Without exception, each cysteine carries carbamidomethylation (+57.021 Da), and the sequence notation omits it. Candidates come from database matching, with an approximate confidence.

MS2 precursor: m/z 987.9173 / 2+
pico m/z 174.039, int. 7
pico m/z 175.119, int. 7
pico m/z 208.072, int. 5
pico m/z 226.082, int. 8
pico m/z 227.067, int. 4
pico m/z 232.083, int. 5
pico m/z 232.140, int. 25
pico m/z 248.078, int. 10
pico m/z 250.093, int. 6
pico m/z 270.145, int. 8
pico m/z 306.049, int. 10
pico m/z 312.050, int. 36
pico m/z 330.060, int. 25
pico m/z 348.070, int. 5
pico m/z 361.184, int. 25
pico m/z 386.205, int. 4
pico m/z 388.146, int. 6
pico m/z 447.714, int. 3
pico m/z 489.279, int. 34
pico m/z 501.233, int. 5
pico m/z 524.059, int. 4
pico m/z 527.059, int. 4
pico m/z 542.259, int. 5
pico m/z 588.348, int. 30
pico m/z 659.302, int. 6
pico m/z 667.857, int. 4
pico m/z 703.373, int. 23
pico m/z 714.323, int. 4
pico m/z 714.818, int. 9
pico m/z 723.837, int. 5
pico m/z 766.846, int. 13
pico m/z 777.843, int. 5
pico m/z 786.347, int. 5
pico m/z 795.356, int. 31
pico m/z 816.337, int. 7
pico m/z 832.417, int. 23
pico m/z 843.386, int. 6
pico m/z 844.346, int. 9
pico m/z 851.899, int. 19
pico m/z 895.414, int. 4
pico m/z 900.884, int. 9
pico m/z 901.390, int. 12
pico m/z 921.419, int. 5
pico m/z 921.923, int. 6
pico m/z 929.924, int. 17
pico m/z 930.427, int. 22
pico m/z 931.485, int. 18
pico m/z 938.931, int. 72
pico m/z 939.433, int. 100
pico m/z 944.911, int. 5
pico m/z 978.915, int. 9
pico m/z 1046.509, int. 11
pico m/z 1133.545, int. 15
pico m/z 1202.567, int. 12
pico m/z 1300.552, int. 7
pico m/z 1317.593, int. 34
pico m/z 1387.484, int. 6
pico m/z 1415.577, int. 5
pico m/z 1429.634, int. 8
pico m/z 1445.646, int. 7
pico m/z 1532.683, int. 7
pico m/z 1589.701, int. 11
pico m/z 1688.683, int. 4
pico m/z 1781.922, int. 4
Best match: SSIGSQDS[Phospho]SDVEDVKEGR
Estimated confidence: 0.98
Formula: C74H124N23O38P
Mass error: -0.7 ppm
Observed mass: 1973.820 Da
Assignments:
pico m/z 174.039, int. 7 unassigned
pico m/z 175.119, int. 7 y1
pico m/z 208.072, int. 5 unassigned
pico m/z 226.082, int. 8 unassigned
pico m/z 227.067, int. 4 unassigned
pico m/z 232.083, int. 5 unassigned
pico m/z 232.140, int. 25 y2
pico m/z 248.078, int. 10 unassigned
pico m/z 250.093, int. 6 unassigned
pico m/z 270.145, int. 8 b3-H2O
pico m/z 306.049, int. 10 unassigned
pico m/z 312.050, int. 36 unassigned
pico m/z 330.060, int. 25 unassigned
pico m/z 348.070, int. 5 unassigned
pico m/z 361.184, int. 25 y3
pico m/z 386.205, int. 4 int. IGSQ
pico m/z 388.146, int. 6 int. GSQD
pico m/z 447.714, int. 3 unassigned
pico m/z 489.279, int. 34 y4
pico m/z 501.233, int. 5 unassigned
pico m/z 524.059, int. 4 unassigned
pico m/z 527.059, int. 4 unassigned
pico m/z 542.259, int. 5 b6-H2O
pico m/z 588.348, int. 30 y5
pico m/z 659.302, int. 6 y12-H3PO4^2
pico m/z 667.857, int. 4 unassigned
pico m/z 703.373, int. 23 y6
pico m/z 714.323, int. 4 unassigned
pico m/z 714.818, int. 9 unassigned
pico m/z 723.837, int. 5 unassigned
pico m/z 766.846, int. 13 y14-H3PO4^2
pico m/z 777.843, int. 5 unassigned
pico m/z 786.347, int. 5 unassigned
pico m/z 795.356, int. 31 y15-H3PO4^2
pico m/z 816.337, int. 7 unassigned
pico m/z 832.417, int. 23 y7
pico m/z 843.386, int. 6 unassigned
pico m/z 844.346, int. 9 y15^2
pico m/z 851.899, int. 19 unassigned
pico m/z 895.414, int. 4 y17-H3PO4^2
pico m/z 900.884, int. 9 unassigned
pico m/z 901.390, int. 12 unassigned
pico m/z 921.419, int. 5 unassigned
pico m/z 921.923, int. 6 unassigned
pico m/z 929.924, int. 17 unassigned
pico m/z 930.427, int. 22 unassigned
pico m/z 931.485, int. 18 y8
pico m/z 938.931, int. 72 precursor-H3PO4^2
pico m/z 939.433, int. 100 precursor-H3PO4^2 M+1
pico m/z 944.911, int. 5 unassigned
pico m/z 978.915, int. 9 precursor-H2O^2
pico m/z 1046.509, int. 11 y9
pico m/z 1133.545, int. 15 y10
pico m/z 1202.567, int. 12 y11-H3PO4
pico m/z 1300.552, int. 7 y11
pico m/z 1317.593, int. 34 y12-H3PO4
pico m/z 1387.484, int. 6 b13
pico m/z 1415.577, int. 5 y12
pico m/z 1429.634, int. 8 unassigned
pico m/z 1445.646, int. 7 y13-H3PO4
pico m/z 1532.683, int. 7 y14-H3PO4
pico m/z 1589.701, int. 11 y15-H3PO4
pico m/z 1688.683, int. 4 unassigned
pico m/z 1781.922, int. 4 unassigned

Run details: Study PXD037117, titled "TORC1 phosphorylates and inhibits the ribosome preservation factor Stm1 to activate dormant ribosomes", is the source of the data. The study's record names Saccharomyces cerevisiae and Homo sapiens. Sample conditions: extract: phosphopeptides (Fe(III)-IMAC enrichment). The instrument used was Orbitrap Fusion Lumos.